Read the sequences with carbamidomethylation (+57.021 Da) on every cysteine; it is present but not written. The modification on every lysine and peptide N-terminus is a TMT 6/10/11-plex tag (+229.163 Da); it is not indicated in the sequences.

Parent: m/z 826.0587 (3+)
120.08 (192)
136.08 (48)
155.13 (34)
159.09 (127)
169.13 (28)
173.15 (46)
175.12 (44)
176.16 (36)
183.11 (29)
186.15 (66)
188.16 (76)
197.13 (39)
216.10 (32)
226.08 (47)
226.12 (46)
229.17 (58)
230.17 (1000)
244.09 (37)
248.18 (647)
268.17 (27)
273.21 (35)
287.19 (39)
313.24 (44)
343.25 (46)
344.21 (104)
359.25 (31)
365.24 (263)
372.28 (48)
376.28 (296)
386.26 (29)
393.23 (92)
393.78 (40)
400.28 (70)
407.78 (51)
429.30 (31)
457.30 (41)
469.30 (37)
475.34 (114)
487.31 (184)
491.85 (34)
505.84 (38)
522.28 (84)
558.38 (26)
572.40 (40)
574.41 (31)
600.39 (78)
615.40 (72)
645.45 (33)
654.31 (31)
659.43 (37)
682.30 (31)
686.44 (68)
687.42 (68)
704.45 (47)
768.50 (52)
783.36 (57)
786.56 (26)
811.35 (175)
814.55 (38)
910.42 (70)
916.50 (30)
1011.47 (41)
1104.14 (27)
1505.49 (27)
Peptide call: YECEVTNELEDDAGM[Oxidation]VK
Confidence: firm
Mods: oxidation on M15 | Precursor mass error: -0.3 ppm | Cleavages seen: 8 of 16 | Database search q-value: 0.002 | Protein: Hyaluronan and proteoglycan link protein 4 (Hapln4, A0ABK0LGA2) | Location: 251-267 | Organism: Rattus norvegicus | Precursor neutral mass: 2475.154 Da | Order taken from the database: N7-M15
Peak identities:
* 136.08 = imm. Y
* 230.17 = whole tag
* 244.09 = DAG internal
* 359.25 = y(1)-NH3+
* 365.24 = a(1)+
* 376.28 = y(1)+
* 393.23 = b(1)+
* 475.34 = y(2)+
* 522.28 = b(2)+
* 558.38 = y(3)-CH4SO+
* 615.40 = y(4)-CH4SO+
* 654.31 = a(3)+
* 682.30 = b(3)+
* 686.44 = y(5)-CH4SO+
* 783.36 = a(4)+
* 811.35 = b(4)+
* 910.42 = b(5)+
* 916.50 = y(7)-CH4SO+
* 1011.47 = b(6)+

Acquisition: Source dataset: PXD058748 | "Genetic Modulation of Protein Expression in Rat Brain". Sampled organism(s): Rattus norvegicus. Conditions of this sample: material: whole brain. The digest was prepared with trypsin. Precursors were fragmented using HCD; instrument: Orbitrap Fusion.